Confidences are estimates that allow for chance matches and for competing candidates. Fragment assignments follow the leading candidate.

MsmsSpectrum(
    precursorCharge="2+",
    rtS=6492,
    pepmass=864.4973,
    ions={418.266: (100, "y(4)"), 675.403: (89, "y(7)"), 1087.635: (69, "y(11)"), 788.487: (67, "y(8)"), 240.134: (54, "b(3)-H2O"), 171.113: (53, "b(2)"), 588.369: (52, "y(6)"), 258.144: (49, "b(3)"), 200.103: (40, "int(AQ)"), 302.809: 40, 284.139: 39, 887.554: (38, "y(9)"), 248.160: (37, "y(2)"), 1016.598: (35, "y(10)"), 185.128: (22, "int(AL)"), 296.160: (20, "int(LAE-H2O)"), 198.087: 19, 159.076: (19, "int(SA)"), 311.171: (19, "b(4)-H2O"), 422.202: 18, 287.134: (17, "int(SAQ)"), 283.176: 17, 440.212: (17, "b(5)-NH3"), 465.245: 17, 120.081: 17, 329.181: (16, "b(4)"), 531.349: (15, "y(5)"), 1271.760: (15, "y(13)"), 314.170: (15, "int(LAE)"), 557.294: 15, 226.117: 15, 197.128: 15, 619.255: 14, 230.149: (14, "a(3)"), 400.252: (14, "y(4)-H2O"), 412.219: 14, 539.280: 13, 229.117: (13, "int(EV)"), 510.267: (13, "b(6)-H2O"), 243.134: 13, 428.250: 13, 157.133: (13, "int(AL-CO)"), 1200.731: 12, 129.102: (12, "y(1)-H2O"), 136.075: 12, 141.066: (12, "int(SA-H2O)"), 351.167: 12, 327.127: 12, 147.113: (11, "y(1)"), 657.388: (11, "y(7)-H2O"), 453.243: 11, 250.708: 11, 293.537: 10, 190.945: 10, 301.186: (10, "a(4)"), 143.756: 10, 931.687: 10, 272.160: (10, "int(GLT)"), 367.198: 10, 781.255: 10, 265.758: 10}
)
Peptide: LGSAQALAEVISGLGLTK
Confidence: 0.99
Modifications: none
Elemental formula: C76H134N20O25
Monoisotopic mass: 1726.9829 Da
Error: -1.6 ppm
Matched intensity: 70%
Cleavages seen: 14 of 17
Species: Saccharomyces cerevisiae
Neutral mass: 1726.980 Da
Residues the ladder does not order: L1-G2, A6-L7, G15-L16

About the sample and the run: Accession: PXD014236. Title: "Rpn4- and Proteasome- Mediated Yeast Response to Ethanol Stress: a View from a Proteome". Taxon: Saccharomyces cerevisiae. Recorded for this sample: medium: YPD. Digested with trypsin. Which instrument? Q Exactive HF.